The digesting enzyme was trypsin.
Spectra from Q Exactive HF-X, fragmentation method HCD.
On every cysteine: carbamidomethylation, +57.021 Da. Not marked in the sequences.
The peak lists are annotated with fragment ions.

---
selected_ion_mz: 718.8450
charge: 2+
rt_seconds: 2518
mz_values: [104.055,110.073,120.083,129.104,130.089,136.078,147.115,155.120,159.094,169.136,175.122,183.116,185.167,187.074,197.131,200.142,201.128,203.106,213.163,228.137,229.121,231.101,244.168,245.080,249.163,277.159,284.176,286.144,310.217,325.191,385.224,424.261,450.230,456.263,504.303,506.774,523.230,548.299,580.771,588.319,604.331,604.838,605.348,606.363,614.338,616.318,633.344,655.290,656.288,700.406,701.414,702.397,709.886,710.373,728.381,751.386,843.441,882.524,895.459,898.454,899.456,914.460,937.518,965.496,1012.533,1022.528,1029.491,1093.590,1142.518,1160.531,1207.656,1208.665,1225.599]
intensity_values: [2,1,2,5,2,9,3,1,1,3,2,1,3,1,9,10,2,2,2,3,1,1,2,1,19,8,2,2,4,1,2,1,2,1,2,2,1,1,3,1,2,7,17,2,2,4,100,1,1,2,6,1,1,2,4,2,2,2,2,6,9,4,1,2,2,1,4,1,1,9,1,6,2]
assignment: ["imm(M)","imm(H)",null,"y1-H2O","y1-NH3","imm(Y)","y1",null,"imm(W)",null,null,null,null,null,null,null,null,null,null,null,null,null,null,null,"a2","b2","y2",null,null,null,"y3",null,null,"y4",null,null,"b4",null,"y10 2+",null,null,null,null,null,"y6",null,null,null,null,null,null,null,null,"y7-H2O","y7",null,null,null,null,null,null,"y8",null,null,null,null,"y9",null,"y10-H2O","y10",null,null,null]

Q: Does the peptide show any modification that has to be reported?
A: No.

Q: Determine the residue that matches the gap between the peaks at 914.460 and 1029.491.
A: gap=115.031; residue=aspartate (D); residue mass=115.027

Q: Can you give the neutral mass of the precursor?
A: 1435.675 Da = 2 × (m/z − 1.00728).

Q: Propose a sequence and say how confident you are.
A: YIMDWNSAATHK
Match confidence: secure, 99%